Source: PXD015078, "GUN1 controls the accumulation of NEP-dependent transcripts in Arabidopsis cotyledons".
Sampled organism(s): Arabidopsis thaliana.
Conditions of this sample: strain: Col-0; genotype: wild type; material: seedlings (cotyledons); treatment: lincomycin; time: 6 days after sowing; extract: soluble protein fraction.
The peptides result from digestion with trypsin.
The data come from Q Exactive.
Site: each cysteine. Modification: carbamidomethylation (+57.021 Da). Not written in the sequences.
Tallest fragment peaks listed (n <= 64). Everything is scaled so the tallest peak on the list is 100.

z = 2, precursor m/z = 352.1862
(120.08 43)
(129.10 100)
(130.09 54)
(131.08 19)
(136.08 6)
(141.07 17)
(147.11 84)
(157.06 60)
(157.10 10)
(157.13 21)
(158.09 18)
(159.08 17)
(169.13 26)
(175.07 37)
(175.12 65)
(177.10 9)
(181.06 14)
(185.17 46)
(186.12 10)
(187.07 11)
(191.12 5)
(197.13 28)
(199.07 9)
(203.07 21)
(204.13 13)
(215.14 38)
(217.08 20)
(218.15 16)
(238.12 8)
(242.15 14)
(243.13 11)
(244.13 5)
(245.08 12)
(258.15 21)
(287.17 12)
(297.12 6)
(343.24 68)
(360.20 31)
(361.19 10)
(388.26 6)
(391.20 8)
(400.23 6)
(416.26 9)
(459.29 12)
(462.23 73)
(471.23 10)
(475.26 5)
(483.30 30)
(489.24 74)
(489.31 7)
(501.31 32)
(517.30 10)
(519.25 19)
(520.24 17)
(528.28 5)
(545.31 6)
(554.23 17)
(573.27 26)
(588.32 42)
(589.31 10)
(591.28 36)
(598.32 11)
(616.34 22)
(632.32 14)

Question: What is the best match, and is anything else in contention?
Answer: SDGTPVK
Conf.: high

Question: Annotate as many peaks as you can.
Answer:
y1-H2O	129.10
y1-NH3	130.09
y1	147.11
a2	175.07
b2	203.07
y5-H2O^2	242.15
y3	343.24
y5-H2O	483.30
y5	501.31
y6-H2O	598.32
y6	616.34

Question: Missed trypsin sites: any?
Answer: Missed cleavages: none.

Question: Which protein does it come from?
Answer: Adenylosuccinate synthetase, chloroplastic (PURA, Q96529), residues 415 to 421; the same sequence is also encoded elsewhere (other genes: 1).

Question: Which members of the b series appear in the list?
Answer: b2.